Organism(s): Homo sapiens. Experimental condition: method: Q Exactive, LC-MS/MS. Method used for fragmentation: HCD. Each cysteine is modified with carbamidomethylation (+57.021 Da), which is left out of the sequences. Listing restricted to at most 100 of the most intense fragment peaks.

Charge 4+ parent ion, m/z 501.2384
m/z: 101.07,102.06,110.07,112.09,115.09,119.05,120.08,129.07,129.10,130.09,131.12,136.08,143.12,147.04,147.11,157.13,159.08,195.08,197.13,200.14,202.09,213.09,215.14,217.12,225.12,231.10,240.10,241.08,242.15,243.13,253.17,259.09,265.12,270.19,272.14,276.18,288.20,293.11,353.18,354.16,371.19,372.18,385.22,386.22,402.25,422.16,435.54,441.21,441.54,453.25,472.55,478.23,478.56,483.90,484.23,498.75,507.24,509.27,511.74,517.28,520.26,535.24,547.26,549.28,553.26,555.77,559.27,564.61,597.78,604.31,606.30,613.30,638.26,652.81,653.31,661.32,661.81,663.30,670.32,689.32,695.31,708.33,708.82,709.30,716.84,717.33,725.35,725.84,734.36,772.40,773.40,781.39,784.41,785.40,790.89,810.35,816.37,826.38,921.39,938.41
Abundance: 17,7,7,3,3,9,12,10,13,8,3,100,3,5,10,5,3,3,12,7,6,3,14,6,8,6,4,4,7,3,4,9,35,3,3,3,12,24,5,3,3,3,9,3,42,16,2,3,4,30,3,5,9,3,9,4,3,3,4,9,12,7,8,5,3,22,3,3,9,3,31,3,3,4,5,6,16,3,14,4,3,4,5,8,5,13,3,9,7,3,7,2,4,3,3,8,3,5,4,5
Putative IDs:
  YEELQQTAGRHGDDLRN 0.99
Chemical formula: C82H128N28O31
Monoisotopic mass: 2000.9300 Da
Error: -2.8 ppm
Bonds covered: 11 of 16
Organism: Homo sapiens
Labelled peaks: {"y3": 402.25, "y4": 517.28, "y6": 689.32, "y7": 826.38, "y9^2": 520.26, "y10^2": 555.77, "y11^2": 606.30, "y12^2": 670.32, "y13^2": 734.36, "y14^2": 790.89, "b2": 293.11, "b3": 422.16, "b4": 535.24, "b5": 663.30, "y2-NH3": 272.14, "y3-NH3": 385.22, "y9-NH3^2": 511.74, "y10-NH3^2": 547.26, "y11-NH3^2": 597.78, "y12-H2O^2": 661.32, "y12-NH3^2": 661.81, "y13-H2O^2": 725.35, "y13-NH3^2": 725.84, "a2": 265.12, "a4": 507.24, "internal AG": 129.07, "internal EE-CO": 231.10, "internal EE-H2O": 241.08, "internal LQ": 242.15, "internal EE": 259.09, "internal LR": 270.19, "internal ELQ-H2O": 353.18, "internal EEL-H2O": 354.16, "internal ELQ": 371.19, "internal EEL": 372.18, "internal TAGR": 386.22, "Imm-Q": 101.07, "Imm-E": 102.06, "Imm-H": 110.07, "Imm-R-NH3": 112.09, "Imm-Y": 136.08}